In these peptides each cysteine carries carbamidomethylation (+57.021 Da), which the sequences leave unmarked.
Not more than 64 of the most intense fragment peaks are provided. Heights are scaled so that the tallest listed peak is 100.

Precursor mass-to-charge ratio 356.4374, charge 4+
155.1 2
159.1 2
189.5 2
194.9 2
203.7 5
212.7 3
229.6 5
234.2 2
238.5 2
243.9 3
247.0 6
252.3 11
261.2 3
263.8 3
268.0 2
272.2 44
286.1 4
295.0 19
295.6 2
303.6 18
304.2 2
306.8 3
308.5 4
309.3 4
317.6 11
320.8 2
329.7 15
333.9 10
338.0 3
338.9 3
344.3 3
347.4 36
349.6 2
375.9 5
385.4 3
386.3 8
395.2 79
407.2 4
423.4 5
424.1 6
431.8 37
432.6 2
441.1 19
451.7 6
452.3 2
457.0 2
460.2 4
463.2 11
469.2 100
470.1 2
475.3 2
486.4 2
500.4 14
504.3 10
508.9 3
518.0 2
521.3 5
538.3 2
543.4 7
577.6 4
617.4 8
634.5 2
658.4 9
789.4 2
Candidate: QR(+10)EPLMDGPHPK(+8) - 0.99
Elemental formula: C48[13C]12H97N13[15N]6O18S
Calculated mass: 1421.7204 Da
Cleavages seen: 7 of 11
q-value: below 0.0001
Protein's organism: Staphylococcus aureus
Measured neutral mass: 1421.720 Da
Order not shown by the fragments: Q1-E3, P9-H10, P11-K12
Identified fragments:
234.2: y2-18
252.3: y2
272.2: y5^2+
317.6: b5^2+
329.7: y6^2+
333.9: y9^3+
395.2: y7^2+
407.2: b3-17
424.1: b3
431.8: b7-18^2+
441.1: b7^2+
469.2: b8^2+
500.4: y9^2+
504.3: b4-17
521.3: b4
543.4: y5
617.4: b5-17
658.4: y6
789.4: y7

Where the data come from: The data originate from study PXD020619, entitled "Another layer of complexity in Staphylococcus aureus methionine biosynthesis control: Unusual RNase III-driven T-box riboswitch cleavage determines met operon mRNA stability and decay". The material is from Staphylococcus aureus subsp. aureus str. Newman. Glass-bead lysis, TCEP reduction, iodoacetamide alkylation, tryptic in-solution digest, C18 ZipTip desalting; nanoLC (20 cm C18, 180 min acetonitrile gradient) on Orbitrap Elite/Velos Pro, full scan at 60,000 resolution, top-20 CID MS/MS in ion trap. Cleavage enzyme: trypsin. Peptides were fragmented with CID. Expect fragment mass errors of up to 0.5 m/z.